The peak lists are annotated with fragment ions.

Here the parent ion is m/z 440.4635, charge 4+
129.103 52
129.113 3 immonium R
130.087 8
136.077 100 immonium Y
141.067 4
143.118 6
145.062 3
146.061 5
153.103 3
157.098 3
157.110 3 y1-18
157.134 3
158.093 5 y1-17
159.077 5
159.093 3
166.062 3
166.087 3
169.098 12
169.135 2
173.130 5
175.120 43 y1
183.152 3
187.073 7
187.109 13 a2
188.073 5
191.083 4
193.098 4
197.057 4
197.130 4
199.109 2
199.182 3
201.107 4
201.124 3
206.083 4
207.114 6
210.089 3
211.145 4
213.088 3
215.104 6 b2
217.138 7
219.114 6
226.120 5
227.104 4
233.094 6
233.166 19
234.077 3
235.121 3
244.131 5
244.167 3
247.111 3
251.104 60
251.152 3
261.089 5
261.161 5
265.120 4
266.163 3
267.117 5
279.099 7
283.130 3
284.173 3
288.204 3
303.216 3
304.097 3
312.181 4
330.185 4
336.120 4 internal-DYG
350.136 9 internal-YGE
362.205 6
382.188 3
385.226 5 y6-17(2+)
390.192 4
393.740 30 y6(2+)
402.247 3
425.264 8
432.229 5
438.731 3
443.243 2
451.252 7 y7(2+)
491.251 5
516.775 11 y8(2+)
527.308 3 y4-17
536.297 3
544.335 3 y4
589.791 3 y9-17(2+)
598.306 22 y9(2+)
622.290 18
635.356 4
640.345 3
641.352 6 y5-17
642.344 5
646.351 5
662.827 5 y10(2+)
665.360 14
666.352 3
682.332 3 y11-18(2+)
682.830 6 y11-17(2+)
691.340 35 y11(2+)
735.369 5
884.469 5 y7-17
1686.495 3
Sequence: VDYGEYMDKNNVRR
Confidence: near certain, 99%
Modified residues: none | Calculated mass: 1757.8155 Da | Precursor error: +5.3 ppm | Explained intensity: 42% | Bonds covered: 9 of 13 | Organism: Mus musculus

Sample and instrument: Source species: Mus musculus. Experimental condition: strain: C57BL/6; material: testis extract; genotype: Mael knockout; time: 3 months of age; treatment: anti-ORF1p immunoprecipitation; rnase treatment: none. Digestion: trypsin. The measurements used Q Exactive as the mass spectrometer and HCD for fragmentation.